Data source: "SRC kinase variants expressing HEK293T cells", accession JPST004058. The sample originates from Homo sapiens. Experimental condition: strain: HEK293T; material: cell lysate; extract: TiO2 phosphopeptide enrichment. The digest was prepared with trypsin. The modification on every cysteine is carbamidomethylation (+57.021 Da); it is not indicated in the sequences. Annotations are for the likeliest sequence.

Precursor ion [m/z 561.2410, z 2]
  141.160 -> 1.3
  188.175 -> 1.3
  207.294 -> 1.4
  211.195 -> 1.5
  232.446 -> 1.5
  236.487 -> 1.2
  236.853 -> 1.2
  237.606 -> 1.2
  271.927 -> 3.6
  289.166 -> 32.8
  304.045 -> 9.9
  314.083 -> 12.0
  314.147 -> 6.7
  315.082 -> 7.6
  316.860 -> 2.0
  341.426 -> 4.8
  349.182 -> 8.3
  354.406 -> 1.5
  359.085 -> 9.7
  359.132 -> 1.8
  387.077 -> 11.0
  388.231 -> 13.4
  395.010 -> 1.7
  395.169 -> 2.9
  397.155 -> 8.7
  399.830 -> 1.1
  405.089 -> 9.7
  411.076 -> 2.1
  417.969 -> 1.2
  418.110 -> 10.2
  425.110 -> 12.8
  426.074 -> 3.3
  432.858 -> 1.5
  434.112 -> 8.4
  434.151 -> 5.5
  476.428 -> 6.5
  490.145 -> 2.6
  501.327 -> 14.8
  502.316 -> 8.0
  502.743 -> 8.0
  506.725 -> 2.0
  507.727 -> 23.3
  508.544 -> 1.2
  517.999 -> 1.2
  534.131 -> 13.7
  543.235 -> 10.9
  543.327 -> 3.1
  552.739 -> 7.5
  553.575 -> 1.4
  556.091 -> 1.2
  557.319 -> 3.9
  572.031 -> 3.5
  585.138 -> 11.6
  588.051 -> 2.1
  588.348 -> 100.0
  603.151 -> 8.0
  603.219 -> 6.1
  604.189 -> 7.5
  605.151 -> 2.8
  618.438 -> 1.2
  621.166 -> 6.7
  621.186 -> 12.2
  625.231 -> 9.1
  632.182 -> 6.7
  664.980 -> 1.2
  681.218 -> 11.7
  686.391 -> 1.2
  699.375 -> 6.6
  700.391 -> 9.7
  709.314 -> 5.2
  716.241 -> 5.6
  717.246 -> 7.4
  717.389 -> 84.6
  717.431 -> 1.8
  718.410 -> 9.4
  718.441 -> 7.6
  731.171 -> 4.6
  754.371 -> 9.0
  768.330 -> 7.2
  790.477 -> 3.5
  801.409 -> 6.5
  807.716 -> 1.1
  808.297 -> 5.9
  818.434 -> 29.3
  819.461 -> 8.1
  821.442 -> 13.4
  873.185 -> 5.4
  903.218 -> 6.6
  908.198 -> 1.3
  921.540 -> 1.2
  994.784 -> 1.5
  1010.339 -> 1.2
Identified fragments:
y3 +NVR 388.23
y5 +SL 588.35
b4 534.13
b5 +S 621.17
b5-18 603.15
b6-18 716.24
Hits:
* AKS[+79.9663]S[+79.9663]SLNVR - moderate
Precursor neutral mass: 1120.467 Da